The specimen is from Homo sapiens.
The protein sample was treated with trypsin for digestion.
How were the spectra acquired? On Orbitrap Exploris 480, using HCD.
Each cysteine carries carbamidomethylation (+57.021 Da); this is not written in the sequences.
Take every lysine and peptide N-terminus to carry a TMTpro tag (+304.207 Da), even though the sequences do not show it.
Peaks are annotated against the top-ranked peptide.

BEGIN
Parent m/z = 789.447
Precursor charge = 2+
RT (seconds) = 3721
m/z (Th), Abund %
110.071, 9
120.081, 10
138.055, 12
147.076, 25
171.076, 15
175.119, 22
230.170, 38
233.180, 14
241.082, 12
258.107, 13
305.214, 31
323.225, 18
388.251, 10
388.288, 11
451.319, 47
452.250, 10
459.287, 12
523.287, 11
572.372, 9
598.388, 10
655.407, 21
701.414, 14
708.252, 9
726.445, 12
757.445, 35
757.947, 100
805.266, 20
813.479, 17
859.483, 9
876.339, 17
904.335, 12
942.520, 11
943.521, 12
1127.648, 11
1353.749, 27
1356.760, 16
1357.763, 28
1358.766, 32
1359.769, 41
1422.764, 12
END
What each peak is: 451.319 [y1 +K], 598.388 [y2 +F], 655.407 [y3 +G], 726.445 [y4 +A], 813.479 [y5 +S], 942.520 [y6 +E], 452.250 [b1 +M[Oxidation]], 523.287 [b2 +A], 459.287 [b2-64], 572.372 [b3-64], 701.414 [b4-64], 859.483 [b6-64], 757.445 [precursor-64^2+], 120.081 [F immonium], 305.214 [cleaved tag], 943.521 [y6 M+1]
Best match: M[Oxidation]AIESAGFK
Estimated probability: 99%
Modified residues: oxidation on M1
Calculated monoisotopic mass: 1576.8780 Da
Bond coverage: 8 of 8
Protein match: Calpain-1 catalytic subunit (CAPN1, P07384)